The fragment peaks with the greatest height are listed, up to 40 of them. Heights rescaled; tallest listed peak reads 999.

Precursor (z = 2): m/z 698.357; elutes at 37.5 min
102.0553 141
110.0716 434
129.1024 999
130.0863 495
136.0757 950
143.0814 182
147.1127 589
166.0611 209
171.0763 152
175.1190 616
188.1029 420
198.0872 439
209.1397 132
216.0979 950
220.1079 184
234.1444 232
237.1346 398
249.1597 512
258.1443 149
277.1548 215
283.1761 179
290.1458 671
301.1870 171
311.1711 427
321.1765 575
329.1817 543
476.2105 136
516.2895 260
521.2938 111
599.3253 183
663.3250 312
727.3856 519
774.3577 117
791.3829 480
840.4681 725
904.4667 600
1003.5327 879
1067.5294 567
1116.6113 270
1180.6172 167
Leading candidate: NTLYLQM(+15.99)NNLR (secure)
Molecular formula: C59H98N18O19S
Monoisotopic mass: 1394.6976 Da
Intensity explained: 63%
Bonds covered: 7 of 10
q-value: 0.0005
From protein: Probable non-functional immunoglobulin heavy variable 3-38 (IGHV3-38, A0A0C4DH36)
Residues: 94-104
Organism: Homo sapiens
Residues the ladder does not order: N1-T2, N8-L10
Peak labels: 136.0757: immonium Y, 175.1190: y1, 188.1029: a2, 198.0872: b2-18, 216.0979: b2, 249.1597: LY-28 internal, 277.1548: LY internal, 301.1870: a3, 311.1711: b3-18, 329.1817: b3, 516.2895: y4, 599.3253: y5-64, 663.3250: y5, 727.3856: y6-64, 774.3577: y6-17, 791.3829: y6, 840.4681: y7-64, 904.4667: y7, 1003.5327: y8-64, 1067.5294: y8, 1116.6113: y9-64, 1180.6172: y9

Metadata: The sample material stems from Homo sapiens. Sample details: material: cerebrospinal fluid. Digested with trypsin. Measured on Q Exactive HF.